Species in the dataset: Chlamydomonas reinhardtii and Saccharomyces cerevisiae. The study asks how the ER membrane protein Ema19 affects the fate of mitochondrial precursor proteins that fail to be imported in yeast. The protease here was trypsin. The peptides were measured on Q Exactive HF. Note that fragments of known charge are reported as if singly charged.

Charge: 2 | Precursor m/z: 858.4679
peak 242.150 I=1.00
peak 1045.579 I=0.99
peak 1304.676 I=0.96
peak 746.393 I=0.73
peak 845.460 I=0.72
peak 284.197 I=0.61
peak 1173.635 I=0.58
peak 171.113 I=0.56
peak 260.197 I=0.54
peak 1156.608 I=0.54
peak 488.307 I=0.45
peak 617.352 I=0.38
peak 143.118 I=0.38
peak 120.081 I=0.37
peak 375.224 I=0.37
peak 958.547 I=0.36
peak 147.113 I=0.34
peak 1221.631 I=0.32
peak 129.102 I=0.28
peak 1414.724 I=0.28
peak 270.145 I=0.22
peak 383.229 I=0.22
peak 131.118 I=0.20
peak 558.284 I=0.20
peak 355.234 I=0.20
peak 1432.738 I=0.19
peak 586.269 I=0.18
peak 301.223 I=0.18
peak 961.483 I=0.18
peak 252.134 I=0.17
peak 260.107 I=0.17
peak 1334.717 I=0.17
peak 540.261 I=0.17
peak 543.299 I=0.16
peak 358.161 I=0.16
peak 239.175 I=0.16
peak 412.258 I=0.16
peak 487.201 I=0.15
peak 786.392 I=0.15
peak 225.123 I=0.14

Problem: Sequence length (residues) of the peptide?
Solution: 15 residues long.

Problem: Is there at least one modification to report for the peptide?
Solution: No, none.

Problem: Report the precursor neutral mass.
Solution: From (m/z − 1.00728) × 2 we get 1714.921 Da.

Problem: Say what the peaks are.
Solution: 129.102 is y1-H2O | 143.118 is a2 | 147.113 is y1 | 171.113 is b2 | 242.150 is int LQ | 260.107 is int QM | 260.197 is y2 | 284.197 is b3 | 355.234 is int LLQ | 358.161 is int VEE | 375.224 is y3 | 412.258 is b4 | 487.201 is int EELD | 488.307 is y4 | 543.299 is b5 | 617.352 is y5 | 746.393 is y6 | 845.460 is y7 | 958.547 is y8 | 1045.579 is y9 | 1156.608 is y10-NH3 | 1173.635 is y10 | 1304.676 is y11 | 1414.724 is y12-H2O | 1432.738 is y12

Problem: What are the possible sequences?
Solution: GLLQMQSLVEELDLK
Confidence in the match: near certain, 99%

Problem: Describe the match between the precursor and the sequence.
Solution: A theoretical m/z of 858.4660 puts the error at +2.2 ppm.